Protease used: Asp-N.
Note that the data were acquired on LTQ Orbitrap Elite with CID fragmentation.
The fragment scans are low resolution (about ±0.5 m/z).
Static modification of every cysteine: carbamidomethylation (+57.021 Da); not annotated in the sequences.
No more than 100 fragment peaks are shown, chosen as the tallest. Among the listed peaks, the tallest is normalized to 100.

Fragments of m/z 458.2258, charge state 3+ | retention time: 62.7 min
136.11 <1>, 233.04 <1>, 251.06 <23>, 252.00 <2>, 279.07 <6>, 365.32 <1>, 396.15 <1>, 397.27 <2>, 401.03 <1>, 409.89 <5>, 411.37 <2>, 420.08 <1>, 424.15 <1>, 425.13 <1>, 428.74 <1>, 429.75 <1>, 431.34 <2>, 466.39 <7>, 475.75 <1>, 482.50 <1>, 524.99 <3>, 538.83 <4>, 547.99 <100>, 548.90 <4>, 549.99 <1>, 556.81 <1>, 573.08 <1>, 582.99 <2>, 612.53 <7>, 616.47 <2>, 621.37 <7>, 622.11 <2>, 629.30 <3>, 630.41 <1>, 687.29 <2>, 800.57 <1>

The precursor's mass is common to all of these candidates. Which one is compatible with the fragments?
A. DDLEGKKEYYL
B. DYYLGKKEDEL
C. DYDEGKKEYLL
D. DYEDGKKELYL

The answer is DYYLGKKEDEL, option B.

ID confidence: 99%
Annotation: 409.89 y7++ | 466.39 y8++ | 547.99 y9++ | 629.30 y10++ | 279.07 b2 | 621.37 b10++ | 538.83 y9-H2O++ | 251.06 a2